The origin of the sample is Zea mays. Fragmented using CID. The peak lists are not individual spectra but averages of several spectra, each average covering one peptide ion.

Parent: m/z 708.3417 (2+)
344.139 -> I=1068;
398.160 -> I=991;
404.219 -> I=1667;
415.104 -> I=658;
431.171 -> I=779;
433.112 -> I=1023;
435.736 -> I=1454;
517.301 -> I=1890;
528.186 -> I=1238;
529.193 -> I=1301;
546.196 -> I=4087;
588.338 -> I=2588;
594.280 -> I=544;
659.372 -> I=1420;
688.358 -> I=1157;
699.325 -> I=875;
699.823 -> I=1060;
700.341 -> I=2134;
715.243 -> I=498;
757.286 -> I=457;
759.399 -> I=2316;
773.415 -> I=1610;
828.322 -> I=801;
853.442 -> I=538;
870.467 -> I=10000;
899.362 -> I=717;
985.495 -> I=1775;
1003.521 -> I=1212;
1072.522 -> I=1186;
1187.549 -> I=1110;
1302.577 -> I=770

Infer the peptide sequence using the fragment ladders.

The precursor at m/z 708.3417 with charge 2+ has a neutral mass of 1414.669 Da.

y series (read from the C-terminus; start 19.018, water plus a proton):
y? 404.219: +385.201 = a gap that this step does not resolve
y? 517.301: +113.082 = L/I
y? 588.338: +71.037 = A
y? 659.372: +71.034 = A
y? 773.415: +114.043 = N
y? 870.467: +97.052 = P
y? 985.495: +115.028 = D
y? 1072.522: +87.027 = S
y? 1187.549: +115.027 = D
y? 1302.577: +115.028 = D
Gap between the last y ion and the whole peptide (MH+): 113.10 = L/I

b ladder from the N-terminus, baseline proton = 1.007:
b? 344.139: +343.132 = a gap that this step does not resolve
b? 431.171: +87.032 = S
b? 546.196: +115.025 = D
b? 757.286: +211.090 = maybe N + P; order not shown
b? 828.322: +71.036 = A
b? 899.362: +71.040 = A

These steps get as far as LDDSDPNAAL[gap 385.201], leaving the gaps open. L is written for L/I.

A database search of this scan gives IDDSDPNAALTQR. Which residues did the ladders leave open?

TQR accounts for the 385.201 gap (calc. 385.207).
Peptide mass: 1414.669 Da (calculated).

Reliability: very strong
Peak assignments:
b3+: 344.139
internal-DPNA: 398.160
y3+: 404.219
b4+: 431.171
internal-DDSD: 433.112
y8++: 435.736
y4+: 517.301
b5-H2O+: 528.186
b5+: 546.196
y5+: 588.338
y11++: 594.280
y6+: 659.372
precursor-H2O++: 699.325
precursor-NH3++: 699.823
b7+: 757.286
y7+: 773.415
b8+: 828.322
y8-NH3+: 853.442
y8+: 870.467
b9+: 899.362
y9+: 985.495
y10+: 1072.522
y11+: 1187.549
y12+: 1302.577